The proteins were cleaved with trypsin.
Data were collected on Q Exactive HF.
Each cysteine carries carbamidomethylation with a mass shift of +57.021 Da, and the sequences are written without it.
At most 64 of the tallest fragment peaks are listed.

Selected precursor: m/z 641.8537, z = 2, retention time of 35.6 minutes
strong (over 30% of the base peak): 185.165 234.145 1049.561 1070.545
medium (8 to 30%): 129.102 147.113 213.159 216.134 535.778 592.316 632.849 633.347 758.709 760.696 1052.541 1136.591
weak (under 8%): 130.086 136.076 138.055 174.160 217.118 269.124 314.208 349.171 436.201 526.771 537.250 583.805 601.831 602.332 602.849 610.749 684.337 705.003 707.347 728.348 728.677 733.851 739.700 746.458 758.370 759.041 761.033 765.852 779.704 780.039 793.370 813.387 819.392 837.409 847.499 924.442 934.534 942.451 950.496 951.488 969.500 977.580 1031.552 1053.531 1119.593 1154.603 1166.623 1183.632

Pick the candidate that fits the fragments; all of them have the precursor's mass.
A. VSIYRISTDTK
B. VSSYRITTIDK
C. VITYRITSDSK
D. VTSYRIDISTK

C fits best.

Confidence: very high, 99%
Labelled peaks: 147.113 y_1+ | 234.145 y_2+ | 349.171 y_3+ | 436.201 y_4+ | 537.250 y_5+ | 269.124 y_5++ | 969.500 y_8+ | 1070.545 y_9+ | 535.778 y_9++ | 1183.632 y_10+ | 592.316 y_10++ | 213.159 b_2+ | 314.208 b_3+ | 746.458 b_6+ | 847.499 b_7+ | 934.534 b_8+ | 1049.561 b_9+ | 1136.591 b_10+ | 129.102 y_1-H2O+ | 130.086 y_1-NH3+ | 216.134 y_2-H2O+ | 217.118 y_2-NH3+ | 951.488 y_8-H2O+ | 1052.541 y_9-H2O+ | 1053.531 y_9-NH3+ | 526.771 y_9-H2O++ | 583.805 y_10-NH3++ | 1031.552 b_9-H2O+ | 185.165 a_2+ | 632.849 p-H2O++ | 633.347 p-NH3++ | 136.076 immonium Y